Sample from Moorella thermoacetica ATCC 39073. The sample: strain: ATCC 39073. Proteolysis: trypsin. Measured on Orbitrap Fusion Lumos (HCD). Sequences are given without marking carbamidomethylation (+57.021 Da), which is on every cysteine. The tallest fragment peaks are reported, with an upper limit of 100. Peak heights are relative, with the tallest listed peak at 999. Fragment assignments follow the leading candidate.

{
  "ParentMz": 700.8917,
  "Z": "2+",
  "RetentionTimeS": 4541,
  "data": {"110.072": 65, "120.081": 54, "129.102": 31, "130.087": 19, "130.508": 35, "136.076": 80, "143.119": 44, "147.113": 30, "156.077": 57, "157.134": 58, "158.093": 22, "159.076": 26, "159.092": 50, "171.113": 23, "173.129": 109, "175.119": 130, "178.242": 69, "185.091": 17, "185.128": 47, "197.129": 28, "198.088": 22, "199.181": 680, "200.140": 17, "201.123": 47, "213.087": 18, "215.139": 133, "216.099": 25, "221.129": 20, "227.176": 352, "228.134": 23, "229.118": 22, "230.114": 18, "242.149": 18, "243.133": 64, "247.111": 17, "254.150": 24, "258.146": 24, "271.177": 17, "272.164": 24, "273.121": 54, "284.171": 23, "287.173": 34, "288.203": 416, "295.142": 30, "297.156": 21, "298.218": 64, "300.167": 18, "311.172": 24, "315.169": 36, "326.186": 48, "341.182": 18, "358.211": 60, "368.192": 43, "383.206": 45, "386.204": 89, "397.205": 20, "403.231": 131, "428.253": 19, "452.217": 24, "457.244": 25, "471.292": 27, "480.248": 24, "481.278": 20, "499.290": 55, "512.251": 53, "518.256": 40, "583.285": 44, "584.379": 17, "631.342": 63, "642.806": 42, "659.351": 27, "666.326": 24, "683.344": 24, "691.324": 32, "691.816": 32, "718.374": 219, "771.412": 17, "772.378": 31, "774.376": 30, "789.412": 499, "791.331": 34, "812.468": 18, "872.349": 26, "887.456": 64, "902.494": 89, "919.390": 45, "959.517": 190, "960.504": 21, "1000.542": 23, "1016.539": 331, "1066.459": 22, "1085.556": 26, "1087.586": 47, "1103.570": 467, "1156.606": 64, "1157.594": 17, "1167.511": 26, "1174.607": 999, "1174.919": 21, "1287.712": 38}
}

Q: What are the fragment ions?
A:
m/z 175.12: y1
m/z 288.20: y2
m/z 403.23: y3
m/z 518.26: y4
m/z 631.34: y5
m/z 718.37: y6
m/z 789.41: y7
m/z 902.49: y8
m/z 959.52: y9
m/z 1016.54: y10
m/z 1103.57: y11
m/z 1174.61: y12
m/z 227.18: b2
m/z 499.29: b6
m/z 158.09: y1-NH3
m/z 271.18: y2-NH3
m/z 386.20: y3-NH3
m/z 772.38: y7-NH3
m/z 1085.56: y11-H2O
m/z 1156.61: y12-H2O
m/z 481.28: b6-H2O
m/z 199.18: a2
m/z 471.29: a6
m/z 143.12: GI-CO internal
m/z 157.13: IA-CO internal
m/z 159.08: AS internal
m/z 171.11: GI internal
m/z 173.13: SL-CO internal
m/z 185.13: IA internal
m/z 198.09: ASG-H2O internal
m/z 201.12: SL internal
m/z 216.10: ASG internal
m/z 228.13: GGI internal
m/z 229.12: LD internal
m/z 242.15: GIA internal
m/z 273.12: ASGG internal
m/z 315.17: SGGI internal

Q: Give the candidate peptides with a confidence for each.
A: IIASGGIASLDDLR
Probability correct: 99%

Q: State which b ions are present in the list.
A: b2 and b6.

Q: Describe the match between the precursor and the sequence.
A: The error is +1.3 ppm, given a calculated m/z of 700.8908.

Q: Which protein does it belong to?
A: 1-(5-phosphoribosyl)-5-[(5-phosphoribosylamino)methylideneamino] imidazole-4-carboxamide isomerase (hisA, Q2RGW1), residues 193 to 206 (shared; other genes: 1).

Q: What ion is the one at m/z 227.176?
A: m/z 227.176 is assigned as b2, that is, the first 2 residues (II), charge 1+.